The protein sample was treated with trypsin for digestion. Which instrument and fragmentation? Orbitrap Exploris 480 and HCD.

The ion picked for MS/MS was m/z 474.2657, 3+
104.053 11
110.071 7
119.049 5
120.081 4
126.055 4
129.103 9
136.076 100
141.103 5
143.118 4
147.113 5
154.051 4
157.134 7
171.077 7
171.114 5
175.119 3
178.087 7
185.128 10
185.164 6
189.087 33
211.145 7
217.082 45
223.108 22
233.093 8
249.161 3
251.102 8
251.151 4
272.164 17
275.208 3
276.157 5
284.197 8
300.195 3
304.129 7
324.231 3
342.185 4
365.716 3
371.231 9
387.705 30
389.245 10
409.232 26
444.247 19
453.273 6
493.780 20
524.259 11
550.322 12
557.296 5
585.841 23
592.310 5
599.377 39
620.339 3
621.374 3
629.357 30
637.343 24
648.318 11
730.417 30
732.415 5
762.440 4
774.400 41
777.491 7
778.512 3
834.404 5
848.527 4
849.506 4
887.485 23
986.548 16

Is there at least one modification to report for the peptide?
No modifications to list.

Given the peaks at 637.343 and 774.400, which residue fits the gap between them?
The difference is 137.057, which corresponds to histidine (H), residue mass 137.059.

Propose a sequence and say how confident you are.
YSAIVIHLDHPR, 0.90

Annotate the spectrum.
| m/z | ion |
|---|---|
| 110.071 | Imm-H |
| 136.076 | Imm-Y |
| 157.134 | internal AI-CO |
| 175.119 | y1 |
| 185.128 | internal AI |
| 223.108 | a2 |
| 233.093 | b2-H2O |
| 251.102 | b2 |
| 251.151 | internal IH |
| 284.197 | internal AIV |
| 304.129 | b3-H2O |
| 371.231 | internal SAIV |
| 387.705 | y6 2+ |
| 409.232 | y3 |
| 444.247 | y7 2+ |
| 493.780 | y8 2+ |
| 524.259 | y4 |
| 550.322 | y9 2+ |
| 585.841 | y10 2+ |
| 629.357 | y11 2+ |
| 637.343 | y5 |
| 774.400 | y6 |
| 887.485 | y7 |
| 986.548 | y8 |

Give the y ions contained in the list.
y1, y3, y4, y5, y6, y7, y8, y9, y10 and y11.

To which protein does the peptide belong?
Glycosyl transferase family 2 (Celly_0078, F0RFH1, Cellulophaga lytica), residues 229 to 240.

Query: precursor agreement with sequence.
The calculated m/z equals 474.2614; accordingly, the error equals +9.1 ppm.